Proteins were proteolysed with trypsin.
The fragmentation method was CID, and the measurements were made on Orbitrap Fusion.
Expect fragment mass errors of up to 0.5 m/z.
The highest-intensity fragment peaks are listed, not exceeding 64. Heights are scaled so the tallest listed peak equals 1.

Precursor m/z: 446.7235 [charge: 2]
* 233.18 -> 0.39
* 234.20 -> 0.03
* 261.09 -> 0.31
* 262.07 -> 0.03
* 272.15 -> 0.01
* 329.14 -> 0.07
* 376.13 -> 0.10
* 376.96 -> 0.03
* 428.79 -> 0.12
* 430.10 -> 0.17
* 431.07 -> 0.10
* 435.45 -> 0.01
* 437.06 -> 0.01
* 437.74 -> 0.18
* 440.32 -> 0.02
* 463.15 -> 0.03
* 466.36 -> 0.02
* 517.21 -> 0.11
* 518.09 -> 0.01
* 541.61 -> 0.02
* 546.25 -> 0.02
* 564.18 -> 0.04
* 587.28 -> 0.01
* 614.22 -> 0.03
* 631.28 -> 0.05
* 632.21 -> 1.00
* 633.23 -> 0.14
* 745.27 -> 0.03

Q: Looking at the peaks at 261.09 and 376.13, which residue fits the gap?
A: Measured gap 115.04 versus residue mass 115.03: a match to aspartate (D).

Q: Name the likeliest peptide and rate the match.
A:
* FLDSTGSR(+10) (near certain)

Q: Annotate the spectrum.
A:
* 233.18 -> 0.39 [a2]
* 234.20 -> 0.03 [?]
* 261.09 -> 0.31 [b2]
* 262.07 -> 0.03 [?]
* 272.15 -> 0.01 [?]
* 329.14 -> 0.07 [y3]
* 376.13 -> 0.10 [b3]
* 376.96 -> 0.03 [b3 iso1]
* 428.79 -> 0.12 [?]
* 430.10 -> 0.17 [y4]
* 431.07 -> 0.10 [?]
* 435.45 -> 0.01 [?]
* 437.06 -> 0.01 [?]
* 437.74 -> 0.18 [precursor-18^2]
* 440.32 -> 0.02 [?]
* 463.15 -> 0.03 [b4]
* 466.36 -> 0.02 [?]
* 517.21 -> 0.11 [y5]
* 518.09 -> 0.01 [y5 iso1]
* 541.61 -> 0.02 [?]
* 546.25 -> 0.02 [?]
* 564.18 -> 0.04 [b5]
* 587.28 -> 0.01 [?]
* 614.22 -> 0.03 [y6-18]
* 631.28 -> 0.05 [?]
* 632.21 -> 1.00 [y6]
* 633.23 -> 0.14 [y6 iso1]
* 745.27 -> 0.03 [y7]

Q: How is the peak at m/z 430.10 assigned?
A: That peak, m/z 430.10, is y4: the last 4 residues (TGSR), charge 1+.